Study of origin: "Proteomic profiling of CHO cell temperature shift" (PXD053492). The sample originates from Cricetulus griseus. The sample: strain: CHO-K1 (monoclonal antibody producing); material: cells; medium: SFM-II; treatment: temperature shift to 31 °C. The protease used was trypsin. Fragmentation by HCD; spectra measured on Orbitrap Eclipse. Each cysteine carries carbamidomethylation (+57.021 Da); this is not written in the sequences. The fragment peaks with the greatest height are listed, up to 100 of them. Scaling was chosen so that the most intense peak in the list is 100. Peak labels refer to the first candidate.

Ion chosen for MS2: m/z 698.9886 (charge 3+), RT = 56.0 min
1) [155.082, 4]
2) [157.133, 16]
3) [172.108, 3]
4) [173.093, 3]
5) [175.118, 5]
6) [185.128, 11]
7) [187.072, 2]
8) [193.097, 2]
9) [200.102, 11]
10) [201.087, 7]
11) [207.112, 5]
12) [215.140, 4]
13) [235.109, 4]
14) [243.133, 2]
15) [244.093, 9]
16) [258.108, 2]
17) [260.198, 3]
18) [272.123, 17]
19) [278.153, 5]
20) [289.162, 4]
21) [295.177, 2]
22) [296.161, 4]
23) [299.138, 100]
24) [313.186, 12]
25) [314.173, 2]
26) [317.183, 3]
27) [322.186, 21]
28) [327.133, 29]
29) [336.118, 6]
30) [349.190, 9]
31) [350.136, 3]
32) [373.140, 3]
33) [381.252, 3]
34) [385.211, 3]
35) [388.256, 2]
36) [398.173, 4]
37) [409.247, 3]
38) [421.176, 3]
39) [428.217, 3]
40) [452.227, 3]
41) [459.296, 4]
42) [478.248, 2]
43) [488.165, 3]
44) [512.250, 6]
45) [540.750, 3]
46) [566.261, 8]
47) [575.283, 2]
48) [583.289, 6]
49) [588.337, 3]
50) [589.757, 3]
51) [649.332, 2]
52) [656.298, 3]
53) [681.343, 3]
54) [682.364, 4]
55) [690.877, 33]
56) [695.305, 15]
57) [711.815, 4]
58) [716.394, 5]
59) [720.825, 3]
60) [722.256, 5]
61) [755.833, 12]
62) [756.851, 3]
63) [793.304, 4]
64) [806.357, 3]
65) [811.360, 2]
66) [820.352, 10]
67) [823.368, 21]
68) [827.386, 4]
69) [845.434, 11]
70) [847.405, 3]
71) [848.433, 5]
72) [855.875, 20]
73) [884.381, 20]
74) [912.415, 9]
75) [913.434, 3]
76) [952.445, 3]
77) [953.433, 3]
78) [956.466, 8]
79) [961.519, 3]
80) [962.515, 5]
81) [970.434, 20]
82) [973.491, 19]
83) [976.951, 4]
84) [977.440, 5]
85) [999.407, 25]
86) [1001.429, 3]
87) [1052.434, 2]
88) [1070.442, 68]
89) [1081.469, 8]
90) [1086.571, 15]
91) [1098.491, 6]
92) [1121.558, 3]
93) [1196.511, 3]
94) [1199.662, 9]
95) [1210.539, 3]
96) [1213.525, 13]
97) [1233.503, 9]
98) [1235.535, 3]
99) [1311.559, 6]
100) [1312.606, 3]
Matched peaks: 175.118 y1 +R, 322.186 y2 +F, 566.261 y4 +ED, 695.305 y5 +E, 952.445 y7 +EK, 1081.469 y8 +E, 1210.539 y9 +E, 1311.559 y10 +T, 656.298 y10++, 755.833 y12++ +AQ, 820.352 y13++ +E, 855.875 y14++ +A, 912.415 y15++ +L, 976.951 y16++ +E, 272.123 b3 +AAE, 385.211 b4 +L, 806.357 y6-NH3, 711.815 y11-NH3++, 811.360 y13-H2O++, 756.851 b14-NH3++
Rank 1: AAELAEAQTEEEKEEDFR
Assignment confidence: 90%
Precursor mass error: +2.4 ppm | Bond coverage: 13 of 17 | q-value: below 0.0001
Another precursor seems to contribute: YYADGEDAYAMK [z=2] - 278.153 y2, 327.133 b2, 349.190 y3, 398.173 b3, 512.250 y4, 583.289 y5, 884.381 y8, 999.407 y9, 1070.442 y10, 1233.503 y11